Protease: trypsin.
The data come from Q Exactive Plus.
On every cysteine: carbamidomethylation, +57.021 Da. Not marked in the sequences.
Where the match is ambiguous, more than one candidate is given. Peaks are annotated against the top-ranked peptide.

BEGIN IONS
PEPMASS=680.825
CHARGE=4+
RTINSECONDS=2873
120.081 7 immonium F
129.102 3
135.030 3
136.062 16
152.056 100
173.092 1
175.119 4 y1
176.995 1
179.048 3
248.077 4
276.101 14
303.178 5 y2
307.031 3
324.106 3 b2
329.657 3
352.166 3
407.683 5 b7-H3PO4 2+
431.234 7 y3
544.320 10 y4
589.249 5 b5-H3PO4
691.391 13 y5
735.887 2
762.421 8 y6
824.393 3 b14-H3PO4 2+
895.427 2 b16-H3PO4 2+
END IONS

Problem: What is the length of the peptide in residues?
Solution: Peptide length = 23 residues.

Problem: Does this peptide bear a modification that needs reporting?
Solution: Yes. To be listed: phosphorylation on S2 and phosphorylation on S5.

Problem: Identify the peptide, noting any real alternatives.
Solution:
1. RS[+79.9663]PVS[+79.9663]PQLQQQHQAAAAAFLQQR (prob. 99%)

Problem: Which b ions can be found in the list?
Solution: b2.

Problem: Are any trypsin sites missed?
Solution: missed=1; after R1.

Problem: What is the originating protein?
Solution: Cytoplasmic polyadenylation element-binding protein 2 (CPEB2, Q7Z5Q1), residues 88 to 110.